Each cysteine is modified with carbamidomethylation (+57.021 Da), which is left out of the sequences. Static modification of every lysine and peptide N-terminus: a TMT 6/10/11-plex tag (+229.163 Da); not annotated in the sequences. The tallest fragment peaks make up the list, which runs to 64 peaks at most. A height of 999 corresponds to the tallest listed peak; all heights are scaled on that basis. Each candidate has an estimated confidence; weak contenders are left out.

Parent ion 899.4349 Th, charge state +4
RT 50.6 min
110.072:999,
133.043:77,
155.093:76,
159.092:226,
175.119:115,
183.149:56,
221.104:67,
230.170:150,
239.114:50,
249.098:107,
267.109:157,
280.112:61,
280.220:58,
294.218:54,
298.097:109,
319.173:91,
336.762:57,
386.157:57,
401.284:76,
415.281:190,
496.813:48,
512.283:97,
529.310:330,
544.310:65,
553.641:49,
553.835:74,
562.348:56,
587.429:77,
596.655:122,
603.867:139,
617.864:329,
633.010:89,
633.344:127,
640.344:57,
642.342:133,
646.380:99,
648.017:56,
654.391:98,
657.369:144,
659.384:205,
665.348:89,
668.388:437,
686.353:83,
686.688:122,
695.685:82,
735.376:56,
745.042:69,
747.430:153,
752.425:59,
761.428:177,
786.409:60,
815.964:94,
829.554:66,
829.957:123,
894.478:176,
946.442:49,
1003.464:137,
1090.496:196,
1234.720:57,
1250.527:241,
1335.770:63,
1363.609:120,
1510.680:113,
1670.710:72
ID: KLEYGGQTWHEHCFLCSGCEQPLGSR, near certain, 99%
Elemental formula: C150[13C]8H238N42[15N]2O46S3
Matched intensity: 77%
Bond coverage: 21 of 25
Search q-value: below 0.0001
Protein match: Four and a half LIM domains protein 3 (Fhl3, Q9R059)
Measured neutral mass: 3593.710 Da
Order taken from the database: L2-E3, P22-L23, G24-S25
Peak labels: imm. H (110.07); imm. C(cam) (133.04); imm. W (159.09); y1 (175.12); whole tag (230.17); HE-CO internal (239.11); HE-H2O internal (249.10); HE internal (267.11); b1 2+ (294.22); HC internal (298.10); y3 (319.17); b3 2+ (415.28); b4 2+ (496.81); y5-NH3 (512.28); y5 (529.31); b10 3+ (553.64); b6 2+ (553.84); b1 (587.43); b11 3+ (596.66); b7 2+ (617.86); y6-NH3 (640.34); b12 3+ (642.34); y6 (657.37); b8-H2O 2+ (659.38); b8 2+ (668.39); b13 3+ (695.69); b9-H2O 2+ (752.43); b9 2+ (761.43); y7 (786.41); b3 (829.55); b10 2+ (829.96); b11 2+ (894.48); y8 (946.44); y9 (1003.46); y10 (1090.50); b7 (1234.72); y11 (1250.53); b8 (1335.77); y12 (1363.61); y13 (1510.68); y14 (1670.71)

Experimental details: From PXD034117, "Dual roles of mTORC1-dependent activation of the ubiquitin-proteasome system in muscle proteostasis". The sample material stems from Mus musculus. Sample conditions: material: skeletal muscle. Peptides were generated by digestion with trypsin. Data acquired on Q Exactive HF.